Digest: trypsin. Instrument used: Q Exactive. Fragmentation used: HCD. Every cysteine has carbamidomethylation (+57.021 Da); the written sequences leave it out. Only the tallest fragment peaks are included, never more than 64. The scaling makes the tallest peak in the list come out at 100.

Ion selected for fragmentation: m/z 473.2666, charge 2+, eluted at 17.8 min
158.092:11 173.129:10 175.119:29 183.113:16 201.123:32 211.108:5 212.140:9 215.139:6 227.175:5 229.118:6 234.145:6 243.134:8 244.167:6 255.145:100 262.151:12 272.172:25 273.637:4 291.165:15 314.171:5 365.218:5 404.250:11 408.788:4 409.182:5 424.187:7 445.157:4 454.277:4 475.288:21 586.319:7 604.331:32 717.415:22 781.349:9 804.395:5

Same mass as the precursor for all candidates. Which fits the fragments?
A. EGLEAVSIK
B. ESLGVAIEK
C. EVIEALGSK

C.

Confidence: secure, 99%
Explained peaks: 234.145 -> y2, 291.165 -> y3, 404.250 -> y4, 475.288 -> y5, 604.331 -> y6, 717.415 -> y7, 229.118 -> b2, 586.319 -> y6-H2O, 211.108 -> b2-H2O, 201.123 -> a2, 314.171 -> internal-IEA